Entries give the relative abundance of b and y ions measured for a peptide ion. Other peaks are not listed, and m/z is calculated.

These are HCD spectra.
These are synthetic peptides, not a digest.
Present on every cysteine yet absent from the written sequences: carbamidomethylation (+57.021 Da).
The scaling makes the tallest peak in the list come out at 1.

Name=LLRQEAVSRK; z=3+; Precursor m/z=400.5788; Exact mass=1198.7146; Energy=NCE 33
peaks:
147.113 0.18 [y1]
245.161 0.04 [y4++]
320.692 0.04 [b5++]
383.277 0.07 [b3]
390.246 0.40 [y3]
487.281 0.41 [y8++]
489.314 0.42 [y4]
511.335 0.08 [b4]
543.823 1.00 [y9++]
560.352 0.20 [y5]
640.378 0.29 [b5]
689.394 0.06 [y6]
711.415 0.16 [b6]
817.453 0.04 [y7]

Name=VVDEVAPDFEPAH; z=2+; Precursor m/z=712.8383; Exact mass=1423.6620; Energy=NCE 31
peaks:
156.077 0.90 [y1]
199.144 0.28 [b2]
227.114 0.29 [y2]
314.171 0.28 [b3]
324.167 1.00 [y3]
406.682 0.08 [y7++]
442.201 0.02 [y8++]
443.214 0.51 [b4]
453.209 0.07 [y4]
542.282 0.07 [b5]
600.278 0.12 [y5]
613.319 0.02 [b6]
715.305 0.05 [y6]
812.357 0.68 [y7]
883.394 0.42 [y8]
982.463 0.12 [y9]
1111.505 0.04 [y10]
1226.532 0.17 [y11]

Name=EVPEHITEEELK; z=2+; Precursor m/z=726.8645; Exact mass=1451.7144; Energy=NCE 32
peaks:
147.113 0.17 [y1]
229.118 0.07 [b2]
260.197 0.22 [y2]
389.239 0.03 [y3]
499.761 0.45 [y8++]
518.282 0.06 [y4]
564.283 0.07 [y9++]
592.273 0.04 [b5]
612.809 1.00 [y10++]
647.325 0.06 [y5]
662.343 0.04 [y11++]
705.357 0.02 [b6]
748.372 0.31 [y6]
861.456 0.21 [y7]
998.515 0.21 [y8]
1064.490 0.02 [b9]
1127.558 0.06 [y9]
1193.532 0.04 [b10]
1224.611 0.22 [y10]

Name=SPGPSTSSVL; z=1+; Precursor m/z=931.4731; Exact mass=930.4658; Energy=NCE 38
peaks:
132.102 0.02 [y1]
185.092 0.94 [b2]
231.170 0.10 [y2]
242.114 1.00 [b3]
339.166 0.64 [b4]
426.198 0.20 [b5]
527.246 0.14 [b6]
614.278 0.12 [b7]
690.367 0.12 [y7]
701.310 0.05 [b8]
747.388 0.03 [y8]
800.378 0.05 [b9]
844.441 0.20 [y9]

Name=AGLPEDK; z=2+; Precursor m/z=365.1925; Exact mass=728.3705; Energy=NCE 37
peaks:
129.066 0.14 [b2]
147.113 0.35 [y1]
242.150 0.01 [b3]
244.621 0.10 [y4++]
262.140 1.00 [y2]
391.182 0.19 [y3]
488.235 0.65 [y4]
601.319 0.02 [y5]
658.341 0.02 [y6]

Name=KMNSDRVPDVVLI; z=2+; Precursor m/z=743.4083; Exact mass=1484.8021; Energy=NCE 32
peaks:
132.102 0.06 [y1]
245.186 0.35 [y2]
260.143 0.03 [b2]
374.186 0.02 [b3]
416.211 0.02 [b7++]
464.737 0.02 [b8++]
522.251 0.82 [b9++]
571.785 0.91 [b10++]
576.245 0.03 [b5]
621.319 1.00 [b11++]
677.861 0.27 [b12++]
732.346 0.05 [b6]
831.414 0.09 [b7]
910.572 0.02 [y8]
1025.599 0.01 [y9]
1043.494 0.21 [b9]
1112.631 0.02 [y10]
1142.562 0.21 [b10]
1226.674 0.07 [y11]
1241.631 0.24 [b11]
1354.715 0.02 [b12]
1357.714 0.04 [y12]

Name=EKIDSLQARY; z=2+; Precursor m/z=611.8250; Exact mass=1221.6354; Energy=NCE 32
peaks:
182.081 0.11 [y1]
258.145 0.08 [b2]
338.182 0.04 [y2]
371.229 0.21 [b3]
409.219 0.12 [y3]
486.256 0.04 [b4]
537.278 0.20 [y4]
547.304 0.18 [y9++]
650.362 0.16 [y5]
737.394 0.55 [y6]
852.421 1.00 [y7]
965.505 0.90 [y8]

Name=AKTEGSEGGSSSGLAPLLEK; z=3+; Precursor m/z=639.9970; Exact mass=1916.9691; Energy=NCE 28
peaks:
147.113 0.08 [y1]
200.139 0.11 [b2]
276.155 0.07 [y2]
300.192 0.12 [y5++]
301.187 0.02 [b3]
335.710 0.10 [y6++]
380.677 0.01 [b8++]
389.239 0.11 [y3]
392.252 0.02 [y7++]
409.188 0.02 [b9++]
452.704 0.02 [b10++]
464.279 0.02 [y9++]
502.324 0.03 [y4]
568.247 0.01 [b13++]
574.283 0.02 [b6]
599.376 1.00 [y5]
608.333 0.01 [y13++]
624.789 0.04 [b14++]
660.307 0.05 [b15++]
670.413 0.73 [y6]
703.326 0.07 [b7]
760.347 0.04 [b8]
765.376 0.02 [b17++]
783.497 0.26 [y7]
817.369 0.11 [b9]
840.519 0.55 [y8]
904.401 0.15 [b10]
927.551 0.29 [y9]
991.433 0.09 [b11]
1014.583 0.09 [y10]
1078.465 0.04 [b12]
1135.486 0.14 [b13]
1248.570 0.02 [b14]
1319.607 0.03 [b15]

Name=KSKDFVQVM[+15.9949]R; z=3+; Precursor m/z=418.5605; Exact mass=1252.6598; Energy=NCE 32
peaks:
175.119 0.43 [y1]
211.115 0.03 [y3++]
216.134 0.15 [b2]
303.666 0.03 [b5++]
322.154 0.18 [y2]
344.229 0.03 [b3]
353.200 0.05 [b6++]
421.223 0.52 [y3]
459.256 0.05 [b4]
519.774 0.03 [y8++]
549.281 1.00 [y4]
563.290 0.03 [y9++]
606.325 0.16 [b5]
648.350 0.11 [y5]
705.393 0.08 [b6]
795.418 0.07 [y6]
910.445 0.11 [y7]

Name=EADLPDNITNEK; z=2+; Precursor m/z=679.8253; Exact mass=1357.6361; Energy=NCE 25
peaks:
147.113 0.01 [y1]
201.087 0.04 [b2]
276.155 0.02 [y2]
316.114 0.35 [b3]
390.198 0.03 [y3]
429.198 0.09 [b4]
465.730 0.32 [y8++]
491.246 0.08 [y4]
522.272 0.06 [y9++]
604.330 0.02 [y5]
718.373 0.04 [y6]
833.400 0.04 [y7]
930.453 1.00 [y8]
1043.537 0.04 [y9]
1158.564 0.07 [y10]

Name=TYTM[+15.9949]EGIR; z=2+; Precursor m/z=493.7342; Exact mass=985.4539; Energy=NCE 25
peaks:
175.119 0.04 [y1]
265.118 0.27 [b2]
345.224 0.07 [y3]
361.679 0.20 [y6++]
366.166 0.03 [b3]
443.210 0.11 [y7++]
474.267 0.10 [y4]
621.302 0.15 [y5]
722.350 1.00 [y6]
885.413 0.04 [y7]

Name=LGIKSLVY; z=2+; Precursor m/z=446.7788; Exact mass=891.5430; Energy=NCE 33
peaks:
171.113 0.08 [b2]
182.081 1.00 [y1]
281.150 0.07 [y2]
284.197 0.04 [b3]
412.292 0.06 [b4]
499.324 0.19 [b5]
609.361 0.06 [y5]
612.408 0.44 [b6]
711.476 0.22 [b7]
722.445 0.02 [y6]
779.466 0.06 [y7]

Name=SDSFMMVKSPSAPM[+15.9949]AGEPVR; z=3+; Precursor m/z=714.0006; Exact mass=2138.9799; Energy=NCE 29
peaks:
175.119 0.08 [y1]
203.066 0.09 [b2]
290.098 0.09 [b3]
371.240 0.14 [y3]
388.192 0.02 [y7++]
436.718 1.00 [y8++]
472.237 0.06 [y9++]
500.283 0.03 [y4]
557.304 0.22 [y5]
564.279 0.05 [y11++]
568.207 0.04 [b5]
607.795 0.04 [y12++]
628.341 0.33 [y6]
671.843 0.10 [y13++]
699.248 0.05 [b6]
721.377 0.07 [y14++]
775.377 0.13 [y7]
786.897 0.08 [y15++]
798.316 0.05 [b7]
852.417 0.12 [y16++]
872.429 0.29 [y8]
925.952 0.02 [y17++]
943.467 0.04 [y9]
969.468 0.05 [y18++]
1013.443 0.06 [b9]
1127.551 0.14 [y11]
1197.528 0.02 [b11]
1214.583 0.11 [y12]
1268.565 0.09 [b12]
1342.678 0.02 [y13]